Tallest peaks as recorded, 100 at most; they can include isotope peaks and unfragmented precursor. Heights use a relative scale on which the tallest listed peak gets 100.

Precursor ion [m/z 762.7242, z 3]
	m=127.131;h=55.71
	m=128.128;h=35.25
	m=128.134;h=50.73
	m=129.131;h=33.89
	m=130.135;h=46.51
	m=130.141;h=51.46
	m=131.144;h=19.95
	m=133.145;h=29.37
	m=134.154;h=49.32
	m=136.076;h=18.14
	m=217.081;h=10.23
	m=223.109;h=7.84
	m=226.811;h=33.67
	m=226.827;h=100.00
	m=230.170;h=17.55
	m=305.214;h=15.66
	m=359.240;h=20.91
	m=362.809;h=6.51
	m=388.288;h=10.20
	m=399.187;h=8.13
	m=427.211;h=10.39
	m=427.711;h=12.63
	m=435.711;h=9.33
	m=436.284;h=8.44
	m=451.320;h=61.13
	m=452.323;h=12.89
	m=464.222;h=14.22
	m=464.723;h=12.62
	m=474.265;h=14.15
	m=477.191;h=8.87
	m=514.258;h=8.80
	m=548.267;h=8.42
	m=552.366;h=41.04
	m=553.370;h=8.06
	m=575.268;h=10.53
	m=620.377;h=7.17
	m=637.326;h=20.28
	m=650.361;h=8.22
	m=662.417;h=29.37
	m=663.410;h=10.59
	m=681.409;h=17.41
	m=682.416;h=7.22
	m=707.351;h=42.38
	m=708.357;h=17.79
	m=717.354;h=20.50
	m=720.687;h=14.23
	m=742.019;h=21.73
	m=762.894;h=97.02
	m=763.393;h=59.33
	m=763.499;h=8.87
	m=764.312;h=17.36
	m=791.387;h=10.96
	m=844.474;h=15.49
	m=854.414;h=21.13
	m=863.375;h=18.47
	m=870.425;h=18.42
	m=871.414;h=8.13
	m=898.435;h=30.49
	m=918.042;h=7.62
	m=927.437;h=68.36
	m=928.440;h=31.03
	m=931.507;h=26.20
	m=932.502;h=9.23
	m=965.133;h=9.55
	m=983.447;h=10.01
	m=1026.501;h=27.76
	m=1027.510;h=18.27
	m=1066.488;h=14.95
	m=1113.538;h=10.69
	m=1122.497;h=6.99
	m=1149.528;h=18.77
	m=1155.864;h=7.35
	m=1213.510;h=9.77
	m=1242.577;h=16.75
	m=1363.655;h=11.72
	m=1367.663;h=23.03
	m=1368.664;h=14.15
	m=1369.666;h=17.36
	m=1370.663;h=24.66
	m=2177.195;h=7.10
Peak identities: b6 (927.437) | y1 (451.320) | reporter (127.131) | reporter (130.141) | reporter (128.134) | reporter (134.154) | reporter (130.135) | b4 (707.351) | y2 (552.366) | reporter (128.128) | reporter (129.131) | b6 iso1 (928.440) | reporter (133.145) | b7 (1026.501) | y5 (931.507) | reporter (131.144) | b5 (870.425) | b7 iso1 (1027.510) | imm(Y) (136.076) | b4 iso1 (708.357) | y3 (681.409) | b9 (1242.577) | whole tag (305.214) | y4 (844.474) | y1 iso1 (452.323) | b8 (1113.538) | y2 iso1 (553.370) | y3 iso1 (682.416)
Best candidate: [+304.2071]-EGTDYGVSEISYETK[+304.2071]
Assignment confidence: 0.99
Molecular formula: C88[13C]14H158N18[15N]4O36 | Theoretical neutral mass: 2285.1560 Da | Precursor mass error: -2.3 ppm | Explained intensity: 48% | Bond coverage: 11 of 14 | Protein: YheU family protein (yheU, Q6MH19) | Protein positions: 35-49 | Measured neutral mass: 2285.151 Da

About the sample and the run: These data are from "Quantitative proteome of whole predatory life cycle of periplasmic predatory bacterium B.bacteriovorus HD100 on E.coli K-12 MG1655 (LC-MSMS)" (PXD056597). Derived from Bdellovibrio bacteriovorus HD100. The sample: strain: HD100 and K-12 MG1655; material: cell pellet; genotype: wild type; medium: Ca/HEPES buffer. The sample was digested using trypsin. These spectra were measured on Orbitrap Fusion Lumos.